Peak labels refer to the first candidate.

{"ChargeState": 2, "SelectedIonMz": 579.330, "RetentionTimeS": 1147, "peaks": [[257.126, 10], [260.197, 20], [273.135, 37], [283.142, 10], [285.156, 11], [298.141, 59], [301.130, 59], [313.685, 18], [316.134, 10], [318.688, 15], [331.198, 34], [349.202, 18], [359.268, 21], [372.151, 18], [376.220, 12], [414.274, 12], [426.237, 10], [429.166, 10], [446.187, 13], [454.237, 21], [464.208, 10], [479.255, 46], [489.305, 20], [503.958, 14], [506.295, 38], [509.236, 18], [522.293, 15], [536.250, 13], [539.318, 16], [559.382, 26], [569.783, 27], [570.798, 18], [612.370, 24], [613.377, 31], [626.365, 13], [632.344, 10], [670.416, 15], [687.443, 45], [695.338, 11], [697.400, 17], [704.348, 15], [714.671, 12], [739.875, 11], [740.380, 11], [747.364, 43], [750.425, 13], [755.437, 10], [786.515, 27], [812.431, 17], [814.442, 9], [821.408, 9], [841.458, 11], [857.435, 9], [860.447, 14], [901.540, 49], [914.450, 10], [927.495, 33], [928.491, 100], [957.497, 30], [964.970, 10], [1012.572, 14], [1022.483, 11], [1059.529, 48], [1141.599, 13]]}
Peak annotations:
- 901.54: y8
- 687.44: y6
- 506.30: y9-H2O²⁺
- 786.52: y7
- 559.38: y5
- 359.27: y3
- 260.20: y2
- 372.15: b4
- 670.42: y6-NH3
- 1012.57: y9-NH3
- 257.13: b3
Leading candidate: GAQDVQSIVLK
P(correct): 99%
Modifications: none
Elemental formula: C50H88N14O17
Calculated monoisotopic mass: 1156.6452 Da
Protein's organism: Myxococcus xanthus
Observed mass: 1156.645 Da

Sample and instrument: The sample was obtained from Myxococcus xanthus. Recorded for this sample: material: cells; treatment: biotin 100 µM and cephalexin 35 µg/ml; time: 4 h; medium: 1% CTT liquid medium; extract: streptavidin enrichment of biotinylated proteins, on-bead tryptic digest. enzyme=trypsin. Spectra from Orbitrap Exploris 480, fragmentation method HCD.